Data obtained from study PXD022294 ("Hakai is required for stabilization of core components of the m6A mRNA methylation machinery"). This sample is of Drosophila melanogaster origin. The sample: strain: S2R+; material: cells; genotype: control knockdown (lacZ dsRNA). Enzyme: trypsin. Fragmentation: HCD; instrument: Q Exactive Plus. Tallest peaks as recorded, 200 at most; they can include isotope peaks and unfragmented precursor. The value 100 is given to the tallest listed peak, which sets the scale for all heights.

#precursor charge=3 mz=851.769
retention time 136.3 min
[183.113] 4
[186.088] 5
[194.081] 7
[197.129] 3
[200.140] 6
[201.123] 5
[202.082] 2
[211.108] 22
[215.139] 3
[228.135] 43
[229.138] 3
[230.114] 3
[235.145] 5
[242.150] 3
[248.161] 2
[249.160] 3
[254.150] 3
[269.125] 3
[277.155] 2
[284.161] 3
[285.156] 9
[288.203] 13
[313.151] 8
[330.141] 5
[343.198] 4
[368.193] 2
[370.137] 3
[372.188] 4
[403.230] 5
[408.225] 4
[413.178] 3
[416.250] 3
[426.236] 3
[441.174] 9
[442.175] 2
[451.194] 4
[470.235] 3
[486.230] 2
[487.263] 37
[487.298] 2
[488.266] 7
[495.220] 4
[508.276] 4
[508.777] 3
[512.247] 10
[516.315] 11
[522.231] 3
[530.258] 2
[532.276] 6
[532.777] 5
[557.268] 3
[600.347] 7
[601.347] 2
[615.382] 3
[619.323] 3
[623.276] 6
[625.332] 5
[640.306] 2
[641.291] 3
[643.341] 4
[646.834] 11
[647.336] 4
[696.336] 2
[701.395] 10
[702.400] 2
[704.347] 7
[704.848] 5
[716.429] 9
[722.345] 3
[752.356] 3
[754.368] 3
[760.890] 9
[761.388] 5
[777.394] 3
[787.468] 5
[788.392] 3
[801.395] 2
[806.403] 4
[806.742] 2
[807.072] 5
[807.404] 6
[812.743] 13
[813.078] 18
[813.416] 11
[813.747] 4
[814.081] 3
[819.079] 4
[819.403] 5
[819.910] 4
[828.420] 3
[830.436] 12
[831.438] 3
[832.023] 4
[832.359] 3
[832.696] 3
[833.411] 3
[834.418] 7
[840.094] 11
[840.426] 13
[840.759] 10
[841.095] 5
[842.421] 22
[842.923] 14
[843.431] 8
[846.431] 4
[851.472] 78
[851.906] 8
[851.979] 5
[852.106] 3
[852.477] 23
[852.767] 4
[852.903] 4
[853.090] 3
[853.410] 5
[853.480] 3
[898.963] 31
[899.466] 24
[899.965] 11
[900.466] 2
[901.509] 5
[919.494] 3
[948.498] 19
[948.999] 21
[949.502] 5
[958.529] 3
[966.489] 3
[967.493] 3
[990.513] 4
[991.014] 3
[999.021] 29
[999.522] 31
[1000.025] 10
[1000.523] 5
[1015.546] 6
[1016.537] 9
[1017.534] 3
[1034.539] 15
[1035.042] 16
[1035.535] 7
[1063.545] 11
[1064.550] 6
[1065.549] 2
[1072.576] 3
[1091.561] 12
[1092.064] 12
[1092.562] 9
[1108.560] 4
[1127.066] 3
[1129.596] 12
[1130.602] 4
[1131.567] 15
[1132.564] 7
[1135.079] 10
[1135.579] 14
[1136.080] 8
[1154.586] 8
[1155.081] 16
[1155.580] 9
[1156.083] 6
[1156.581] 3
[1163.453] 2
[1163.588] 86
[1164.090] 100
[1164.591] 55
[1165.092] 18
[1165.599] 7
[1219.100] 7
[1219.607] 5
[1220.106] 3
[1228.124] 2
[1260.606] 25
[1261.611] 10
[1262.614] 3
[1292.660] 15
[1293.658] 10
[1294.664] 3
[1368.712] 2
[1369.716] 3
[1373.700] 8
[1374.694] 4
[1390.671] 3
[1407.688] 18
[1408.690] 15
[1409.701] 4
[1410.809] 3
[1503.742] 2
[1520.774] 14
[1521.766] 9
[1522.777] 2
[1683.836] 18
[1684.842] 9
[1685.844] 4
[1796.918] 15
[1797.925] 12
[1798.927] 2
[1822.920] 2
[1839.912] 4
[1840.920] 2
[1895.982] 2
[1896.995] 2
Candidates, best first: {"VQGSNATVLYIDYGNKETLPTNR": 0.99}
Modified residues: none
Molecular formula: C111H177N31O38
Calculated monoisotopic mass: 2552.2871 Da
Share of listed intensity explained: 64%
Cleavages seen: 18 of 22
From protein: Staphylococcal nuclease domain-containing protein 1 (Tudor-SN, Q9W0S7)
Position in protein: 774-796
Observed mass: 2552.285 Da
Annotation:
* 183.113 = TV-H2O internal
* 186.088 = QG internal
* 197.129 = TL-H2O internal
* 200.140 = a2
* 201.123 = TV internal
* 202.082 = SN internal
* 211.108 = b2-NH3
* 215.139 = TL internal
* 228.135 = b2
* 229.138 = b2 iso1
* 249.160 = LY-CO internal
* 277.155 = LY internal
* 285.156 = b3
* 313.151 = PTN internal
* 330.141 = GSNA internal
* 372.188 = b4
* 426.236 = LPTN internal
* 470.235 = y4-NH3
* 486.230 = b5
* 487.263 = y4
* 488.266 = y4 iso1
* 557.268 = b6
* 600.347 = y5
* 601.347 = y5 iso1
* 640.306 = b7-H2O
* 641.291 = b7-NH3
* 646.834 = y11^2
* 647.336 = y11^2 iso1
* 701.395 = y6
* 702.400 = y6 iso1
* 704.347 = y12^2
* 704.848 = y12^2 iso1
* 760.890 = y13^2
* 761.388 = y13^2 iso1
* 830.436 = y7
* 831.438 = y7 iso1
* 833.411 = y14-H2O^2
* 842.421 = y14^2
* 842.923 = y14^2 iso1
* 843.431 = y14^2 iso2
* 898.963 = y15^2
* 899.466 = y15^2 iso1
* 899.965 = y15^2 iso2
* 900.466 = y15^2 iso3
* 948.498 = y16^2
* 948.999 = y16^2 iso1
* 949.502 = y16^2 iso2
* 958.529 = y8
* 990.513 = y17-NH3^2
* 991.014 = y17-NH3^2 iso1
* 999.021 = y17^2
* 999.522 = y17^2 iso1
* 1000.025 = y17^2 iso2
* 1000.523 = y17^2 iso3
* 1034.539 = y18^2
* 1035.042 = y18^2 iso1
* 1035.535 = y18^2 iso2
* 1072.576 = y9
* 1091.561 = y19^2
* 1092.064 = y19^2 iso1
* 1092.562 = y19^2 iso2
* 1129.596 = y10
* 1130.602 = y10 iso1
* 1135.079 = y20^2
* 1135.579 = y20^2 iso1
* 1136.080 = y20^2 iso2
* 1154.586 = y21-H2O^2
* 1155.081 = y21-NH3^2
* 1155.580 = y21-NH3^2 iso1
* 1156.083 = y21-NH3^2 iso2
* 1156.581 = y21-NH3^2 iso3
* 1163.588 = y21^2
* 1164.090 = y21^2 iso1
* 1164.591 = y21^2 iso2
* 1165.092 = y21^2 iso3
* 1219.100 = y22-NH3^2
* 1219.607 = y22-NH3^2 iso1
* 1220.106 = y22-NH3^2 iso2
* 1292.660 = y11
* 1293.658 = y11 iso1
* 1294.664 = y11 iso2
* 1390.671 = y12-NH3
* 1407.688 = y12
* 1408.690 = y12 iso1
* 1409.701 = y12 iso2
* 1503.742 = y13-NH3
* 1520.774 = y13
* 1521.766 = y13 iso1
* 1522.777 = y13 iso2
* 1683.836 = y14
* 1684.842 = y14 iso1
* 1685.844 = y14 iso2
* 1796.918 = y15
* 1797.925 = y15 iso1
* 1798.927 = y15 iso2
* 1895.982 = y16
* 1896.995 = y16 iso1